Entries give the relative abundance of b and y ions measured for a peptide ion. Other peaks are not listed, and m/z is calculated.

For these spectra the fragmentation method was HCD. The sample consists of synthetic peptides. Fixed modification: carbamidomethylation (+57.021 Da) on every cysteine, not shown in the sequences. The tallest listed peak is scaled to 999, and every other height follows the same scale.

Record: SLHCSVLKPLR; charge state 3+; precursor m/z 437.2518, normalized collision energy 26
• 972.566; 67 = y8
• 812.535; 89 = y7
• 797.397; 89 = b7
• 725.503; 22 = y6
• 684.313; 122 = b6
• 626.435; 122 = y5
• 611.858; 11 = y10(2+)
• 585.245; 67 = b5
• 555.316; 999 = y9(2+)
• 513.351; 189 = y4
• 498.213; 33 = b4
• 486.787; 311 = y8(2+)
• 406.771; 22 = y7(2+)
• 385.256; 666 = y3
• 338.182; 78 = b3
• 313.721; 22 = y5(2+)
• 288.203; 11 = y2
• 257.179; 33 = y4(2+)
• 201.123; 78 = b2
• 193.132; 78 = y3(2+)
• 175.119; 100 = y1

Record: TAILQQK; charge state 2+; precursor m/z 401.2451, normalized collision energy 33
• 700.435; 30 = y6
• 629.398; 80 = y5
• 516.314; 130 = y4
• 403.230; 40 = y3
• 286.176; 10 = b3
• 275.171; 60 = y2
• 173.092; 999 = b2
• 147.113; 230 = y1

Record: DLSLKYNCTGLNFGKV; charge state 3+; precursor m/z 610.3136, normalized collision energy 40
• 1400.699; 40 = y12
• 1272.604; 100 = y11
• 1109.541; 90 = y10
• 995.498; 90 = y9
• 835.467; 210 = y8
• 834.436; 90 = b7
• 734.420; 500 = y7
• 720.393; 110 = b6
• 700.853; 40 = y12(2+)
• 677.398; 100 = y6
• 564.314; 470 = y5
• 450.271; 470 = y4
• 429.234; 50 = b4
• 339.203; 60 = y6(2+)
• 316.150; 370 = b3
• 303.203; 689 = y3
• 246.181; 579 = y2
• 229.118; 999 = b2
• 118.086; 180 = y1

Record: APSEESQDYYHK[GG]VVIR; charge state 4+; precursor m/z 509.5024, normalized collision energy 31
• 1028.600; 40 = y7
• 933.953; 70 = y14(2+)
• 890.437; 30 = y13(2+)
• 865.537; 140 = y6
• 844.332; 70 = b8
• 825.915; 140 = y12(2+)
• 761.394; 130 = y11(2+)
• 728.478; 260 = y5
• 717.878; 70 = y10(2+)
• 655.322; 130 = y15(3+)
• 653.849; 999 = y9(2+)
• 601.246; 100 = b6
• 596.335; 480 = y8(2+)
• 514.804; 490 = y7(2+)
• 514.214; 250 = b5
• 486.340; 190 = y4
• 436.235; 20 = y9(3+)
• 433.272; 400 = y6(2+)
• 397.893; 40 = y8(3+)
• 387.271; 230 = y3
• 385.172; 120 = b4
• 364.742; 20 = y5(2+)
• 288.203; 130 = y2
• 256.129; 50 = b3
• 243.674; 10 = y4(2+)
• 175.119; 140 = y1
• 169.097; 120 = b2

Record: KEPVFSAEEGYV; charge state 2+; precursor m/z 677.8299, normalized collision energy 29
• 1237.573; 210 = b11
• 1097.515; 40 = y10
• 1074.510; 999 = b10
• 1017.489; 200 = b9
• 901.394; 30 = y8
• 888.446; 200 = b8
• 759.404; 160 = b7
• 754.325; 30 = y7
• 688.366; 100 = b6
• 601.334; 200 = b5
• 596.256; 30 = y5
• 537.759; 90 = b10(2+)
• 509.248; 60 = b9(2+)
• 467.214; 50 = y4
• 454.266; 230 = b4
• 444.727; 60 = b8(2+)
• 338.171; 70 = y3
• 281.150; 360 = y2
• 258.145; 100 = b2
• 118.086; 310 = y1

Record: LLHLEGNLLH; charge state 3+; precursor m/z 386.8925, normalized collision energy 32
• 795.436; 60 = y7
• 777.425; 90 = b7
• 682.352; 40 = y6
• 663.382; 20 = b6
• 606.361; 30 = b5
• 553.309; 50 = y5
• 523.293; 10 = y9(2+)
• 496.288; 20 = y4
• 477.318; 30 = b4
• 466.751; 90 = y8(2+)
• 382.245; 50 = y3
• 364.234; 440 = b3
• 269.161; 230 = y2
• 156.077; 999 = y1

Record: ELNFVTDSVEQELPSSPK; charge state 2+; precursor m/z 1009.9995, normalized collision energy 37
• 1515.754; 30 = y14
• 1416.685; 110 = y13
• 1315.638; 50 = y12
• 1200.611; 50 = y11
• 1113.579; 40 = y10
• 1014.510; 90 = y9
• 885.468; 50 = y8
• 757.409; 60 = y7
• 628.366; 200 = y6
• 603.314; 30 = b5
• 515.282; 999 = y5
• 504.245; 110 = b4
• 418.230; 70 = y4
• 357.177; 380 = b3
• 331.198; 160 = y3
• 244.166; 330 = y2
• 243.134; 180 = b2
• 147.113; 60 = y1